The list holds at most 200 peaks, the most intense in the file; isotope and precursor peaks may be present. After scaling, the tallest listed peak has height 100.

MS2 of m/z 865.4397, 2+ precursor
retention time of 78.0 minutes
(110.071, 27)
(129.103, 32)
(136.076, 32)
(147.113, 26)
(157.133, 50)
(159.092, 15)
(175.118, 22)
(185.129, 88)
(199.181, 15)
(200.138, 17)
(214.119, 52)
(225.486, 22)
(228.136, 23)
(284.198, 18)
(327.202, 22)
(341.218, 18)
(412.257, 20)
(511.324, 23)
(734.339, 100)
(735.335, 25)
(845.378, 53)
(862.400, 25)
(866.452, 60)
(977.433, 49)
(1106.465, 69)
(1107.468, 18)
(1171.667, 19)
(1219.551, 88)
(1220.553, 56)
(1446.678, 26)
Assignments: [(734.339, "y6"), (185.129, "b2"), (1219.551, "y10"), (1106.465, "y9"), (1220.553, "y10 isotope"), (845.378, "y7-NH3"), (214.119, "int. VN"), (157.133, "a2"), (977.433, "y8"), (129.103, "y1-H2O"), (1446.678, "y12"), (147.113, "y1"), (862.400, "y7"), (228.136, "int. NL"), (511.324, "b5"), (327.202, "int. LVN"), (284.198, "b3"), (341.218, "int. NLL"), (1107.468, "y9 isotope"), (200.138, "int. NL-CO")]
Candidates: {"ALVNLLEDQPTEEMK": 0.99}
Mass error: +2.6 ppm | Share of listed intensity explained: 77% | Protein match: C2 domain-containing protein (A0A3Q7G5W3) | Order not fixed by the main ion series: A1-L2, N4-L5, P10-M14

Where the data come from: Sample organism: Solanum lycopersicum. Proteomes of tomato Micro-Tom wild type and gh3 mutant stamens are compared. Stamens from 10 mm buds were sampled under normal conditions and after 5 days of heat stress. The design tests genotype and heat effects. Experimental condition: strain: Micro-Tom; material: stamens from 10 mm floral buds. Cleaved with trypsin. The peptides were measured on Q Exactive.